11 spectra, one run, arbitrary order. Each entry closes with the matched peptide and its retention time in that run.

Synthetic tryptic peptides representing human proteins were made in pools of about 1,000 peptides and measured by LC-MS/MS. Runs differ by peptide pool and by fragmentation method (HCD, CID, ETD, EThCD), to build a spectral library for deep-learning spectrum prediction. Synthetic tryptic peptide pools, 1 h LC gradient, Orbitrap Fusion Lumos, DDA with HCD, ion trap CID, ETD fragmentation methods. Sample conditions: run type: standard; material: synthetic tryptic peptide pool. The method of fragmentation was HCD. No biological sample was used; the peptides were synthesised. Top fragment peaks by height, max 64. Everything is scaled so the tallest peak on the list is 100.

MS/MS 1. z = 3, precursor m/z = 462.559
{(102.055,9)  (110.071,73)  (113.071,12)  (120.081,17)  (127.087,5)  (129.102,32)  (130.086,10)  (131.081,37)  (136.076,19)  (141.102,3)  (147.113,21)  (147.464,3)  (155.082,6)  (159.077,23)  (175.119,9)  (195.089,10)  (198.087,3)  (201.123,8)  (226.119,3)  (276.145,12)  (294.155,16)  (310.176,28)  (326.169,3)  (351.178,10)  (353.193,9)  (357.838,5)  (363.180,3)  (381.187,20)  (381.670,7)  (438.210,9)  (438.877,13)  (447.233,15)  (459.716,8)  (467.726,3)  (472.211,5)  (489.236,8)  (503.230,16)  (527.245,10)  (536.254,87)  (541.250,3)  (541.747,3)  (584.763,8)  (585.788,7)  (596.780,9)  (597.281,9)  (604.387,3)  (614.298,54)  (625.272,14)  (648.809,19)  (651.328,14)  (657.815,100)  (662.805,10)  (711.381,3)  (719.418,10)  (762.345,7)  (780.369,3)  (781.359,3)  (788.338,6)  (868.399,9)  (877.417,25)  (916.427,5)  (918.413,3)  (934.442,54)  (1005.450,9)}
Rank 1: ASGVHGPEGFHYK
Conf.: high
Annotated peaks:
102.055: immonium E
110.071: immonium H
120.081: immonium F
127.087: internal-GP-CO
129.102: y1-H2O
130.086: y1-NH3
131.081: a2
136.076: immonium Y
147.113: y1
155.082: internal-GP
159.077: b2
195.089: internal-HG
198.087: b3-H2O
294.155: internal-GVH
310.176: y2
326.169: y5++
351.178: internal-GVHG
381.187: internal-SGVH
438.877: y12+++
447.233: y3
467.726: y8++
527.245: y9-H2O++
536.254: y9++
585.788: y10++
614.298: y11++
648.809: y12-H2O++
651.328: y5
657.815: y12++
780.369: y6
781.359: y6 isotope
877.417: y7
916.427: y8-H2O
934.442: y8
Recorded at 20.9 min

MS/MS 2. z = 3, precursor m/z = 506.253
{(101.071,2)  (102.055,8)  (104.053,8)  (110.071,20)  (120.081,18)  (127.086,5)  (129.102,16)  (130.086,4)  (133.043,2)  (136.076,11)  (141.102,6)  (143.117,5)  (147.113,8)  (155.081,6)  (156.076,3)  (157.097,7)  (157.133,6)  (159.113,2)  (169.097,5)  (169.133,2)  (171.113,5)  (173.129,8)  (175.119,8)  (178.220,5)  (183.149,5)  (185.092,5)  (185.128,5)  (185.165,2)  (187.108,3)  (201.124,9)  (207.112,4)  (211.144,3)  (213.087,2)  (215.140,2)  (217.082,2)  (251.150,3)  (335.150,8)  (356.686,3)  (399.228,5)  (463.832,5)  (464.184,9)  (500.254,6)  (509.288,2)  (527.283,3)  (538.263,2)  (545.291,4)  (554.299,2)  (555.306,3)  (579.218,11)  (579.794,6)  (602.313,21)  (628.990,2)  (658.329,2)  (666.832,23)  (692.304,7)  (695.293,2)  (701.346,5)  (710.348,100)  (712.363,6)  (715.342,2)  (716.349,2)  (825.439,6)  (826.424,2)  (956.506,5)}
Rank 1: PSELREIIDEC[Carbamidomethyl]R
Conf.: high
Annotated peaks:
102.055: immonium E
133.043: immonium C(cam)
157.097: a2
175.119: y1
185.092: b2
217.082: internal-SE
335.150: y2
356.686: b6++
399.228: internal-ELR
500.254: precursor-H2O+++
527.283: b9++
579.218: y4
602.313: y9++
666.832: y10++
692.304: y5
701.346: y11-H2O++
710.348: y11++
712.363: b6
825.439: b7
Recorded at 32.8 min

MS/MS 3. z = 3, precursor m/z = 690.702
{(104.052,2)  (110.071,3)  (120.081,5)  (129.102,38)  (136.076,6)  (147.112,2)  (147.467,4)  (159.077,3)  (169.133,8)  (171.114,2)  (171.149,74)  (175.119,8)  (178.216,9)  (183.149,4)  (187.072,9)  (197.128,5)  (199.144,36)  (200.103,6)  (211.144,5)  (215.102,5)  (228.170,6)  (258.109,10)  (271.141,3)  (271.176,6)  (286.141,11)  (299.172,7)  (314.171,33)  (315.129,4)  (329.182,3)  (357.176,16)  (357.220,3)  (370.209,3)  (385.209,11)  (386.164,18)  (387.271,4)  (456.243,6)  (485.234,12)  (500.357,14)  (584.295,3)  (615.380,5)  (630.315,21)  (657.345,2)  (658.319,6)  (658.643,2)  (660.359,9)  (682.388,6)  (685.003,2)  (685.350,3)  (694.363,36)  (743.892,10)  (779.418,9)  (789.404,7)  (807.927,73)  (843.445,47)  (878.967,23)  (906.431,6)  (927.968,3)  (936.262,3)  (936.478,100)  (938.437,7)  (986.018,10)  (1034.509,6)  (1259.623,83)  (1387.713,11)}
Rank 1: VVDAAGAVKPQC[Carbamidomethyl]C[Carbamidomethyl]VDIVIR
Conf.: high
Annotated peaks:
159.077: internal-DA-CO
171.114: internal-AV
171.149: a2
175.119: y1
187.072: internal-DA
199.144: b2
200.103: internal-AAG
215.102: internal-VD
228.170: internal-VK
258.109: internal-DAA
271.141: internal-AAGA
271.176: y2-NH3
286.141: internal-VDA
299.172: internal-AGAV
314.171: b3
315.129: internal-DAAG
357.176: internal-VDAA
385.209: b4
387.271: y3
456.243: b5
500.357: y4
584.295: b7
615.380: y5
630.315: y10++
685.350: y11-H2O++
694.363: y11++
743.892: y12++
779.418: y13++
807.927: y14++
843.445: y15++
878.967: y16++
927.968: y17-NH3++
936.478: y17++
986.018: y18++
1034.509: y8
1259.623: y10
1387.713: y11
Recorded at 35.8 min

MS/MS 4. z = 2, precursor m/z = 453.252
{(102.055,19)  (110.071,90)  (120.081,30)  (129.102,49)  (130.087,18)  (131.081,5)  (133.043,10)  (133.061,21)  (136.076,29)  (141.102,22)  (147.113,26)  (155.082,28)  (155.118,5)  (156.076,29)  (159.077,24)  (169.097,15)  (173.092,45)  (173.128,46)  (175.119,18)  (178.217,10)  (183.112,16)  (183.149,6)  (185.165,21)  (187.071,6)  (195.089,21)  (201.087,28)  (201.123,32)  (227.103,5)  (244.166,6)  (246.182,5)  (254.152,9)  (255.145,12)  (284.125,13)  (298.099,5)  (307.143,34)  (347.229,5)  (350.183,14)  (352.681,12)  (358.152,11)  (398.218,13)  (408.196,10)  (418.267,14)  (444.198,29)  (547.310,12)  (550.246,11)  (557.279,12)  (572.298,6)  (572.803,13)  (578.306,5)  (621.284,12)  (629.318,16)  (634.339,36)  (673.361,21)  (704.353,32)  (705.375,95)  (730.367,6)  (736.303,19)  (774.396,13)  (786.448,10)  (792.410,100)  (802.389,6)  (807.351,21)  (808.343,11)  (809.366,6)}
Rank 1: LSASEATVK
Conf.: high
Annotated peaks:
102.055: immonium E
129.102: y1-H2O
130.087: y1-NH3
147.113: y1
173.128: a2
183.112: b2-H2O
201.123: b2
244.166: a3
246.182: y2
254.152: b3-H2O
347.229: y3
418.267: y4
547.310: y5
634.339: y6
705.375: y7
774.396: y8-H2O
792.410: y8
Recorded at 18.5 min

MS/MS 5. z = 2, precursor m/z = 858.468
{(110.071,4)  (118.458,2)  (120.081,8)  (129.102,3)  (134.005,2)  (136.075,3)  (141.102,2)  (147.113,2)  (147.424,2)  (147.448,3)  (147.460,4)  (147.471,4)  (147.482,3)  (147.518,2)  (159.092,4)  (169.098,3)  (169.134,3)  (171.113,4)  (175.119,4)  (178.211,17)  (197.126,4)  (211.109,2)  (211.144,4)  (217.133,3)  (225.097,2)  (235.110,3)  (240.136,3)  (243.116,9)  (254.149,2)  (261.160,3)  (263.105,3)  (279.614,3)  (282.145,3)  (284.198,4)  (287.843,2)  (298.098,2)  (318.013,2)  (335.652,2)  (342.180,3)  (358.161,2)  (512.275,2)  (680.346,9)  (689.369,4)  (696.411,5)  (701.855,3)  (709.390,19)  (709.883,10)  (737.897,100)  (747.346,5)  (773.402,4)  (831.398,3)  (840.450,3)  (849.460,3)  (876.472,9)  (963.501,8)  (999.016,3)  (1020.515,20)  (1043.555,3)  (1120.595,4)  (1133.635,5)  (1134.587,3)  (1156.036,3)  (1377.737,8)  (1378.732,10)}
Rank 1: VAAPPFLGSPVPFGGFR
Conf.: high
Annotated peaks:
120.081: immonium F
141.102: internal-AP-CO
169.098: internal-AP
169.134: internal-PV-CO
171.113: b2
175.119: y1
197.126: internal-PV
240.136: internal-AAP
261.160: internal-FL
342.180: internal-PPF
680.346: y6
689.369: y13++
696.411: b7
737.897: y14++
773.402: y15++
840.450: b9
849.460: precursor-H2O++
876.472: y8
963.501: y9
1020.515: y10
1133.635: b12
1377.737: y13
1378.732: y13 isotope
Recorded at 53.5 min

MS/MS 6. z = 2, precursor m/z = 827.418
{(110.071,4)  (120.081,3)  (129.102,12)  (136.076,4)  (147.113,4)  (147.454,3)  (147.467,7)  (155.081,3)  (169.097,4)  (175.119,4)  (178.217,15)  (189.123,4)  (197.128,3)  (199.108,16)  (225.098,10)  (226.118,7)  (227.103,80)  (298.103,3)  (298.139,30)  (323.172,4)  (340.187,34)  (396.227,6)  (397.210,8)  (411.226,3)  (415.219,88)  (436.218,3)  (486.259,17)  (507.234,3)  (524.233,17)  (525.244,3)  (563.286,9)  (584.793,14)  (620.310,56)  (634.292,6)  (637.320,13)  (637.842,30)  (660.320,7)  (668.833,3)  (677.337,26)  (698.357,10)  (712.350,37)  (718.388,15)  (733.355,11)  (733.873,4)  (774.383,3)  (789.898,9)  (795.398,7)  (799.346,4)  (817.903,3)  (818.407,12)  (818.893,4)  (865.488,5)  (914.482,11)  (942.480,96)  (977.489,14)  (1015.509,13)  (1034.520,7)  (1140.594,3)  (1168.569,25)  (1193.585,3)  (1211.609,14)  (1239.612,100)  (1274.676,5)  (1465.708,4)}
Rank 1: SHPQGLGPPAPEAPELG
Conf.: high
Annotated peaks:
110.071: immonium H
155.081: internal-GP
169.097: internal-PA
189.123: y2
199.108: internal-PE-CO
225.098: b2
226.118: internal-PQ
227.103: internal-PE
298.139: internal-APE
323.172: internal-GPPA
340.187: internal-PEL
396.227: internal-PQGL
397.210: y4-H2O
411.226: internal-APEL
415.219: y4
436.218: b9++
486.259: y5
507.234: b5
524.233: internal-PEAPE
525.244: internal-PEAPE isotope
563.286: internal-PPAPEA
584.793: b12++
620.310: b6
637.320: internal-PEAPEL
660.320: b7-NH3
668.833: b14++
677.337: b7
712.350: y7
733.355: b15++
774.383: b8
789.898: b16++
818.407: precursor-H2O++
818.893: precursor-NH3++
914.482: a10
942.480: b10
977.489: y10
1034.520: y11
1140.594: a12
1168.569: b12
1211.609: a13
1239.612: b13
1465.708: b15
Recorded at 34.9 min

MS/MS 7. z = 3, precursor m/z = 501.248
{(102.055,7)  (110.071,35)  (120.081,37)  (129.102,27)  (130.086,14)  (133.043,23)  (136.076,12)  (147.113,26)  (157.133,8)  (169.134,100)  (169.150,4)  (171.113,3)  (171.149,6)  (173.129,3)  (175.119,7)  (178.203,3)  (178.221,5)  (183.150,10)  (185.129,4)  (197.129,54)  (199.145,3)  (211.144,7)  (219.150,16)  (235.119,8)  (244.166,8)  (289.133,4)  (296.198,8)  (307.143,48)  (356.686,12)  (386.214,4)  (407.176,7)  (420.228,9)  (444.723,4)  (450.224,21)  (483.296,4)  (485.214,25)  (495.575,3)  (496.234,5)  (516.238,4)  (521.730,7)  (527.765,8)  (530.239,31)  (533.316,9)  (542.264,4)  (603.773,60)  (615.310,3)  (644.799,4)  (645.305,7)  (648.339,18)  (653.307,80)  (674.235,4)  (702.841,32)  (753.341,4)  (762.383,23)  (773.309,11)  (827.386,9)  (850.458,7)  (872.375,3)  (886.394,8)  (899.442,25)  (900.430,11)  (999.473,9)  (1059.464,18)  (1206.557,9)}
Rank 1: PVVFC[Carbamidomethyl]HNDLLC[Carbamidomethyl]K
Conf.: high
Annotated peaks:
110.071: immonium H
120.081: immonium F
129.102: y1-H2O
130.086: y1-NH3
133.043: immonium C(cam)
147.113: y1
169.134: a2
171.149: internal-VV-CO
197.129: b2
199.145: internal-VV
289.133: y2-H2O
296.198: b3
307.143: y2
407.176: internal-VFC[Carbamidomethyl]
420.228: y3
450.224: y7++
485.214: b8++
495.575: precursor-NH3+++
521.730: y8-NH3++
530.239: y8++
533.316: y4
603.773: y9++
644.799: y10-NH3++
648.339: y5
653.307: y10++
702.841: y11++
762.383: y6
899.442: y7
1059.464: y8
Recorded at 32.9 min

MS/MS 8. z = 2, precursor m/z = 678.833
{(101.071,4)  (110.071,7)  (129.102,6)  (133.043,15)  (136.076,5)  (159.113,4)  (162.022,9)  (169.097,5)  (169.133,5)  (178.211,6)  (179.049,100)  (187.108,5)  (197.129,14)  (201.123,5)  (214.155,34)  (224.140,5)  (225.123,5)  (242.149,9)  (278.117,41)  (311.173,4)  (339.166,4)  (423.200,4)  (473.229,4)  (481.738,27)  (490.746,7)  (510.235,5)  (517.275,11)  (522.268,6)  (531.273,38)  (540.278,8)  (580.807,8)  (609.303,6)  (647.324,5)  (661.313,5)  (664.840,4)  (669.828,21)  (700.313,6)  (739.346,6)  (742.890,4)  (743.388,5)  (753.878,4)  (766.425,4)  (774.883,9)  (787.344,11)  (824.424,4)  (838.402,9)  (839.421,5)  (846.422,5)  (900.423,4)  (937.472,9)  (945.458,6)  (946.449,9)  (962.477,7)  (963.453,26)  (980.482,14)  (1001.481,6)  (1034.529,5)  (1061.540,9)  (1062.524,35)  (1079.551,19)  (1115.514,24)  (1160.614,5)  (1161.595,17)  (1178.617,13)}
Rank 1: QINTLSHGEVVC[Carbamidomethyl]
Conf.: high
Annotated peaks:
101.071: a1
110.071: immonium H
133.043: immonium C(cam)
179.049: y1
201.123: internal-LS
214.155: a2
224.140: b2-H2O
225.123: b2-NH3
242.149: b2
278.117: y2
339.166: b3-NH3
423.200: internal-HGEV
481.738: b9-H2O++
490.746: b9++
531.273: b10-H2O++
540.278: b10++
580.807: b11-H2O++
669.828: precursor-H2O++
700.313: y6
787.344: y7
900.423: y8
962.477: b9-H2O
963.453: b9-NH3
980.482: b9
1001.481: y9
1061.540: b10-H2O
1062.524: b10-NH3
1079.551: b10
1115.514: y10
1160.614: b11-H2O
1161.595: b11-NH3
1178.617: b11
Recorded at 27.1 min

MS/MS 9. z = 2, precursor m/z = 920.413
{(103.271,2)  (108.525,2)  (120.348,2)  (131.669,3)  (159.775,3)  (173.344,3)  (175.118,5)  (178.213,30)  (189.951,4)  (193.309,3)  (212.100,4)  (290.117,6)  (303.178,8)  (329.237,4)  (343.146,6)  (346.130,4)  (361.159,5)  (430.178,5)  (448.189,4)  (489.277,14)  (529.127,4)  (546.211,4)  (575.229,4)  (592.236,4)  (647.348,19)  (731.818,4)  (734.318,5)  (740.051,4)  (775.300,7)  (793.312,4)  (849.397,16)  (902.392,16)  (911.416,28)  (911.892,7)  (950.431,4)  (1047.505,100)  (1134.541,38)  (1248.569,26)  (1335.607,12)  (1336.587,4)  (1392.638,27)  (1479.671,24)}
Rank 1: MGTASGSNSPTSDSASVQR
Conf.: high
Annotated peaks:
175.118: y1
290.117: b3
303.178: y2
343.146: b4-H2O
346.130: internal-SGSN
361.159: b4
430.178: b5-H2O
448.189: b5
489.277: y4
592.236: b7
647.348: y6
731.818: y15-NH3++
775.300: b9-H2O
793.312: b9
849.397: y8
911.416: precursor-H2O++
911.892: precursor-NH3++
1047.505: y10
1134.541: y11
1248.569: y12
1335.607: y13
1392.638: y14
1479.671: y15
Recorded at 17.3 min

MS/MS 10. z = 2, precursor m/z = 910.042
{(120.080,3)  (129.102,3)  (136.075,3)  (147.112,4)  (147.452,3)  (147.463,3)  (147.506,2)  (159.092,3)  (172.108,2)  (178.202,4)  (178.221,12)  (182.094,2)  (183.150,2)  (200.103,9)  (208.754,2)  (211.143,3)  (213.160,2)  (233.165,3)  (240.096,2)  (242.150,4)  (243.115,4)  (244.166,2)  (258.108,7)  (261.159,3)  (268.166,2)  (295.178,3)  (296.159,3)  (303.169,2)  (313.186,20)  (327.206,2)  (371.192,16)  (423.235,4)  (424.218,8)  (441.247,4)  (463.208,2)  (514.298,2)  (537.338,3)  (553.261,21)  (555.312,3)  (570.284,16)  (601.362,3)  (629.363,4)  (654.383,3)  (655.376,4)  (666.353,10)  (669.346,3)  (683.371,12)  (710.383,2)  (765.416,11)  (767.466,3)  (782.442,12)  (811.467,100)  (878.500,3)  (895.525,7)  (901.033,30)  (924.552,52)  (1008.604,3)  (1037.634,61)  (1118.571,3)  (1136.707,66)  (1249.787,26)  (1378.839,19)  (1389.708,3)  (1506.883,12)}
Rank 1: QALQEIVILPSLRPEL
Conf.: high
Annotated peaks:
172.108: a2
182.094: b2-H2O
183.150: internal-LP-CO
200.103: b2
211.143: internal-LP
213.160: internal-IV
240.096: internal-QE-H2O
242.150: internal-LQ
258.108: internal-QE
295.178: b3-H2O
296.159: b3-NH3
313.186: b3
371.192: internal-LQE
423.235: b4-H2O
424.218: b4-NH3
441.247: b4
514.298: y4
553.261: b5-NH3
570.284: b5
655.376: a6
666.353: b6-NH3
683.371: b6
765.416: b7-NH3
782.442: b7
811.467: y7
878.500: b8-NH3
895.525: b8
901.033: precursor-H2O++
924.552: y8
1008.604: b9
1037.634: y9
1136.707: y10
1249.787: y11
1378.839: y12
1506.883: y13
Recorded at 55.9 min

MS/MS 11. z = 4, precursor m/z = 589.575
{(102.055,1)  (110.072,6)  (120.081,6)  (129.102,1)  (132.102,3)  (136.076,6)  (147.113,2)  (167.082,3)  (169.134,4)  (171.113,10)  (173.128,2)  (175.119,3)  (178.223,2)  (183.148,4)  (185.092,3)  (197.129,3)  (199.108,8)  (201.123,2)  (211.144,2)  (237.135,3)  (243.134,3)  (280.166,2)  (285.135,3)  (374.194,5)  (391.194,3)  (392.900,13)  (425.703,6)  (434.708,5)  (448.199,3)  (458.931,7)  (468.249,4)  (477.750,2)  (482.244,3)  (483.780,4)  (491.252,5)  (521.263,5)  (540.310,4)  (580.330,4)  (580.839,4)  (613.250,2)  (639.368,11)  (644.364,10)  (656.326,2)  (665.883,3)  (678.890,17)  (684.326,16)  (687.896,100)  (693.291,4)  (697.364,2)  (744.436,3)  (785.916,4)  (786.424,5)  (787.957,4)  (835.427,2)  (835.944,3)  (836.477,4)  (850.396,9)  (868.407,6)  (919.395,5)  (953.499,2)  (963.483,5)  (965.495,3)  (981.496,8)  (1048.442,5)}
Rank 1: VHHFYPSLPTPLLRPSGRPSP
Conf.: high
Annotated peaks:
110.072: immonium H
120.081: immonium F
136.076: immonium Y
171.113: internal-PT-CO
173.128: internal-SL-CO
183.148: internal-LP-CO
185.092: y2-H2O
199.108: internal-PT
201.123: internal-SL
211.144: internal-LP
237.135: b2
285.135: internal-HF
374.194: b3
391.194: b6++
392.900: y11+++
425.703: b7-H2O++
434.708: b7++
448.199: internal-HFY
458.931: y13+++
482.244: b8-H2O++
483.780: y9++
491.252: b8++
521.263: b4
580.330: y11-NH3++
580.839: y11-NH3++ isotope
639.368: y12++
656.326: a5
678.890: y13-H2O++
684.326: b5
687.896: y13++
697.364: y7
744.436: y14++
787.957: y15++
836.477: y16++
850.396: b7-H2O
868.407: b7
953.499: a8
963.483: b8-H2O
981.496: b8
Recorded at 37.1 min